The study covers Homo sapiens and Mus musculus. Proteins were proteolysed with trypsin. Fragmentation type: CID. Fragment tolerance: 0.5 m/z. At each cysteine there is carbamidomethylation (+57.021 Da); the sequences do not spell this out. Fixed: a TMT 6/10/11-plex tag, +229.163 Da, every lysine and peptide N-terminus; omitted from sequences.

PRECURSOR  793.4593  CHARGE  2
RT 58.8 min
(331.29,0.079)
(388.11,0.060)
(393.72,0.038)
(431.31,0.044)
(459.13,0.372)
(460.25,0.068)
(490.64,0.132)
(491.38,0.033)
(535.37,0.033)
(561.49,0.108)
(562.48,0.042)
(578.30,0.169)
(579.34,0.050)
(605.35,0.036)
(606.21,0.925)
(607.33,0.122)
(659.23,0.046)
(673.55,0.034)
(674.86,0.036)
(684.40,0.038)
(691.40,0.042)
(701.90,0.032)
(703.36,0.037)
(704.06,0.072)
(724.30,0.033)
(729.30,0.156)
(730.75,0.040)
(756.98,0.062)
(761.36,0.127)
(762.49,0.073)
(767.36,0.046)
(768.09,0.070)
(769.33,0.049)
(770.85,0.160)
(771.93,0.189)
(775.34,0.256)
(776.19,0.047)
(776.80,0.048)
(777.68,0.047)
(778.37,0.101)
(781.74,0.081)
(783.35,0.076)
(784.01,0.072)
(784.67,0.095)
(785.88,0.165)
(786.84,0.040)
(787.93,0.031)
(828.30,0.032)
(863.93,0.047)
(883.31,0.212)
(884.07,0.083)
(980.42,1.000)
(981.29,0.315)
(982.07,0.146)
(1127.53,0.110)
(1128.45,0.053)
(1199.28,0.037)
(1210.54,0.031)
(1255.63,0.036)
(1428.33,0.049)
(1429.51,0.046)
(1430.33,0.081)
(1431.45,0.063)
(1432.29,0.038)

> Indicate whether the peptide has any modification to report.
No.

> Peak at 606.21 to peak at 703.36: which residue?
The two peaks differ by 97.15; this matches proline (P), residue mass 97.05.

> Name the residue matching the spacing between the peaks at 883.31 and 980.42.
For a gap of 97.11, the match is proline (P), with residue mass 97.05.

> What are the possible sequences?
TGAFPPPQGQK, 99%

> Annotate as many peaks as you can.
388.11 b2; 393.72 y5++; 431.31 a3; 459.13 b3; 460.25 b3 isotope; 490.64 y7++; 578.30 a4; 606.21 b4; 607.33 b4 isotope; 703.36 b5; 784.67 prec-H2O++; 883.31 y6; 980.42 y7; 981.29 y7 isotope; 1127.53 y8; 1128.45 y8 isotope; 1210.54 b10; 1255.63 y10

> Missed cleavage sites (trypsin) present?
No site was missed.

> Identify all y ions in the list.
y5, y6, y7, y8 and y10.

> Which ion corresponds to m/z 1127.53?
The peak at m/z 1127.53 is y8: the last 8 residues (FPPPQGQK), charge 1+.